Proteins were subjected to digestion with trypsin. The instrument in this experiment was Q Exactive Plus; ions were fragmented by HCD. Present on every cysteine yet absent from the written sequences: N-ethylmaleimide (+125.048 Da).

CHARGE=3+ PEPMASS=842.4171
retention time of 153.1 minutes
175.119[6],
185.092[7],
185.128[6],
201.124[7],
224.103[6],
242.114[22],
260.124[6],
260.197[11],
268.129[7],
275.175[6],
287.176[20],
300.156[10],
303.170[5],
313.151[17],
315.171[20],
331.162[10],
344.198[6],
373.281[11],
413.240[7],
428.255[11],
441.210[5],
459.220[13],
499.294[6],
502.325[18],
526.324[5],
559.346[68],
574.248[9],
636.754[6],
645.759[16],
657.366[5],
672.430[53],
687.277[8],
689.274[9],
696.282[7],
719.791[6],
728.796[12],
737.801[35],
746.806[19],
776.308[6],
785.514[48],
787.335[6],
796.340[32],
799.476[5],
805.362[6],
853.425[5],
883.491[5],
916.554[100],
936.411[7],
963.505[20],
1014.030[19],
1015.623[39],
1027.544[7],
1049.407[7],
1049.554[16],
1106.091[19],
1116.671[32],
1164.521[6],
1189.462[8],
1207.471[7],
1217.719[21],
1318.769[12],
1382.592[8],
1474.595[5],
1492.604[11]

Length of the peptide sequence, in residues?
Residues: 25.

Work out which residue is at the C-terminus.
K, that is, lysine.

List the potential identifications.
* ASTAQDDSTGDGTTTTVMLIGELLK, probability 99%

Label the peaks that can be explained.
y8+ (916.554), y5+ (559.346), y6+ (672.430), y7+ (785.514), y9+ (1015.623), y10+ (1116.671), b3-H2O+ (242.114), y11+ (1217.719), y4+ (502.325), b4-H2O+ (313.151), b5+ (459.220), y12+ (1318.769), y2+ (260.197), y3+ (373.281), b16-H2O+ (1492.604), b4+ (331.162), internal IGE (300.156), b7+ (689.274), b6+ (574.248), b13-H2O+ (1189.462), b13+ (1207.471), b11+ (1049.407), internal LIGE (413.240), internal TV (201.124), b8+ (776.308), internal VML (344.198), b3+ (260.124), b5-H2O+ (441.210)

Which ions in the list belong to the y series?
y2, y3, y4, y5, y6, y7, y8, y9, y10, y11 and y12.

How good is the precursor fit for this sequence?
The m/z should be 842.4144 in theory, so the error is +3.2 ppm.

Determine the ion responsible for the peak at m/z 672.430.
The peak at m/z 672.430 is y6+: the last 6 residues (IGELLK), charge 1+.

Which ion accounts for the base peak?
The peak at m/z 916.554 belongs to y8+, i.e. the last 8 residues (MLIGELLK), charge 1+.